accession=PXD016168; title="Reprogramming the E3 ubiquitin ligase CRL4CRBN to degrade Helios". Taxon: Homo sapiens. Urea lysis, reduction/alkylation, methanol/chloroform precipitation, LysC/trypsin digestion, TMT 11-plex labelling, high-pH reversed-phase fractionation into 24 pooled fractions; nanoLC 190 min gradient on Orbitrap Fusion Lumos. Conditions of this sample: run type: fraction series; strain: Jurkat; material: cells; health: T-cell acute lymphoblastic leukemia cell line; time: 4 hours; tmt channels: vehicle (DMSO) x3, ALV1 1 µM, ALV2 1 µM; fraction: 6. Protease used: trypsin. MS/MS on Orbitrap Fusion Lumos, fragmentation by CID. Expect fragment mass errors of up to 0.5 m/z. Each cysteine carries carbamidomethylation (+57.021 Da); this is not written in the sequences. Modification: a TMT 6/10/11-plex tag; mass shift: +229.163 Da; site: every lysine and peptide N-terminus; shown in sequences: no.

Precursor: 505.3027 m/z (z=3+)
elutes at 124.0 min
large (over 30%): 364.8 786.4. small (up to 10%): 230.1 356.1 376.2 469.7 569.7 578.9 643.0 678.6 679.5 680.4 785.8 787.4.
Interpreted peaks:
* 364.8 = y4++
* 786.4 = b4
* 787.4 = b4 M+1
What it could be:
* FFFDPVRK, probability 90%
Precursor mass error: +0.3 ppm
Bonds covered: 1 of 7
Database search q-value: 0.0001
Species: Homo sapiens
Observed mass: 1512.886 Da
Order not fixed by the main ion series: F1-D4, P5-K8